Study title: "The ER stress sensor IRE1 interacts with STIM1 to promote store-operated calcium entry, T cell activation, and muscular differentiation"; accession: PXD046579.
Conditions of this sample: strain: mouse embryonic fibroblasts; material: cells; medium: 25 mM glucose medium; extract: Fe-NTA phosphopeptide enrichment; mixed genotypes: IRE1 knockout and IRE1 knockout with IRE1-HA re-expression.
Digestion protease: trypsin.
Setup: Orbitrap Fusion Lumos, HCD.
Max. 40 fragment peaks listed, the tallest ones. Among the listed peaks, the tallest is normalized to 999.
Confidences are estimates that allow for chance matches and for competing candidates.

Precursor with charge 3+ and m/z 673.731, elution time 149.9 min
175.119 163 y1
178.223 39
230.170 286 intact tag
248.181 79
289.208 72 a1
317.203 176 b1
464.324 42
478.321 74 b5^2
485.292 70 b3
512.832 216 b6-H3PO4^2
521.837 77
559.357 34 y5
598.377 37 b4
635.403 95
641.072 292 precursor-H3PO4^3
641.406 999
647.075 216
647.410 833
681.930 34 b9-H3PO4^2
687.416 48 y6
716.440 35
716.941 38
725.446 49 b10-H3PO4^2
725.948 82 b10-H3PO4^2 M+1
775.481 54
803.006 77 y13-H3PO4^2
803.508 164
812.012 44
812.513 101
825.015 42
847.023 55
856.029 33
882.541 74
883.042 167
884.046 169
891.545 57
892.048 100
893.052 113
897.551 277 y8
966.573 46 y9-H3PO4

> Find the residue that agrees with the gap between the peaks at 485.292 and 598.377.
Subtraction gives 113.085, which matches the residue mass of leucine or isoleucine (L/I) (113.084).

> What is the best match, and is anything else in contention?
{"(+229.16)-SPALK(+229.16)S(+79.97)PLQSVVVR": 0.99}